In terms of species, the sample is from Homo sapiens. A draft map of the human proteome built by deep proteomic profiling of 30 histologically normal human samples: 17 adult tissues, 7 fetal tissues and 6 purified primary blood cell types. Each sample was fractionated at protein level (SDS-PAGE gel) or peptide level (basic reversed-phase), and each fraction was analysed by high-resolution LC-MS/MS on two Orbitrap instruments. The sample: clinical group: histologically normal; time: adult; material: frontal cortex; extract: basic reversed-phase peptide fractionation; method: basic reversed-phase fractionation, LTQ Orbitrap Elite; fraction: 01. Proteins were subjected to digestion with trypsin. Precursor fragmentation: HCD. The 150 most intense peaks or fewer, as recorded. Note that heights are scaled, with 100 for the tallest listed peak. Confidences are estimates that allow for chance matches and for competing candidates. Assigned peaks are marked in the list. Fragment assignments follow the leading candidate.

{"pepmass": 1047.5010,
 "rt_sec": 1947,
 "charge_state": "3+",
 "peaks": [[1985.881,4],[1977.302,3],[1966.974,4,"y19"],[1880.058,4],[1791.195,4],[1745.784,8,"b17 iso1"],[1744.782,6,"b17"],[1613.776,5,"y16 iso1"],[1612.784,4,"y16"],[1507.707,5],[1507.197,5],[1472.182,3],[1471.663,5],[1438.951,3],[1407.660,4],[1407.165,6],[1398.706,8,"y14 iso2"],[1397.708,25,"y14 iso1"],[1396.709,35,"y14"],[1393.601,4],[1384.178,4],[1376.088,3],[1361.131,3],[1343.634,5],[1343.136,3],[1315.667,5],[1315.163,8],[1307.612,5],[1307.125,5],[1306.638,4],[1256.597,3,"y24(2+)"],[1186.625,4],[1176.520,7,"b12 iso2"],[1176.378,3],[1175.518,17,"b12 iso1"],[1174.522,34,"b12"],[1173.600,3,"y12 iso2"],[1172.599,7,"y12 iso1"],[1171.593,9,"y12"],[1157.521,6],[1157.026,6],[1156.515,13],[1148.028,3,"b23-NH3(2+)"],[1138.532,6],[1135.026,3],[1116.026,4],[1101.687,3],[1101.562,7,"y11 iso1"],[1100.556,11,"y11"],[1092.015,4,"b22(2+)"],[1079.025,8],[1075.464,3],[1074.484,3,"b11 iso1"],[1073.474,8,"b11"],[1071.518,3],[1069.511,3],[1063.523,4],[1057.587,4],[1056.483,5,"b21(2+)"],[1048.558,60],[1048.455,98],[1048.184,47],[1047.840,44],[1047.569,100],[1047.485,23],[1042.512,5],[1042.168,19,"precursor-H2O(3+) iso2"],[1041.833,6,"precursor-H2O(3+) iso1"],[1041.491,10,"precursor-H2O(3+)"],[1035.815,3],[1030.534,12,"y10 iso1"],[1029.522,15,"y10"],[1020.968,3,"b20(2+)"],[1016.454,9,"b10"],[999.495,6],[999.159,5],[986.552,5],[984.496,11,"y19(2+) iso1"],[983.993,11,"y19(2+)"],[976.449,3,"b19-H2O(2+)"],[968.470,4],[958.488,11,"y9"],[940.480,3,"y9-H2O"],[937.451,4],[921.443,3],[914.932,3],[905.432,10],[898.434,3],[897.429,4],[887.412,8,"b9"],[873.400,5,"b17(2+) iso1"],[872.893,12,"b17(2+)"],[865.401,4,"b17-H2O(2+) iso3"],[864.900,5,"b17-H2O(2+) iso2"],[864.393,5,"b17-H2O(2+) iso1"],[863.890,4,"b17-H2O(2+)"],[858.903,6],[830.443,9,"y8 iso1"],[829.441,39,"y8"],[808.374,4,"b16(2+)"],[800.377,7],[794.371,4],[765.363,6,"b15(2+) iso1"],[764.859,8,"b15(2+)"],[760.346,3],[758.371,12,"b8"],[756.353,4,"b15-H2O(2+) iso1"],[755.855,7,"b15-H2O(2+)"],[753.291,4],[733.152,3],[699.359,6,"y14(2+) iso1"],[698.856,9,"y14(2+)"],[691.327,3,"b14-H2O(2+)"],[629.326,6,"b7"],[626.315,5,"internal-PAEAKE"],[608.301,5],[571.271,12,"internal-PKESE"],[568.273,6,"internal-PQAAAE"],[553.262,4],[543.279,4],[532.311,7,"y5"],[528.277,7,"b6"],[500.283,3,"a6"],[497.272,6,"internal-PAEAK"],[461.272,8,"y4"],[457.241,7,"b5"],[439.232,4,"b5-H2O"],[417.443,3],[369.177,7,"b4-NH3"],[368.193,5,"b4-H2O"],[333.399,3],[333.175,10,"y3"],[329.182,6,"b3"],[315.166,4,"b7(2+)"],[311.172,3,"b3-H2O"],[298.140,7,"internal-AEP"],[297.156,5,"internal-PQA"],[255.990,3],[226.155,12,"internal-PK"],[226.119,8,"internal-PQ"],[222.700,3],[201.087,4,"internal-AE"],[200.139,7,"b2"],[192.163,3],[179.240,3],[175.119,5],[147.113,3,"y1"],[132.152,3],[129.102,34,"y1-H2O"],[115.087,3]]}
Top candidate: KAEGAATEEEGTPKESEPQAAAEPAEAKEGK
Match confidence: 99%
Molecular formula: C130H210N36O54; Calculated mass: 3139.4793 Da; Error: +0.6 ppm; Intensity explained: 50%; Organism: Homo sapiens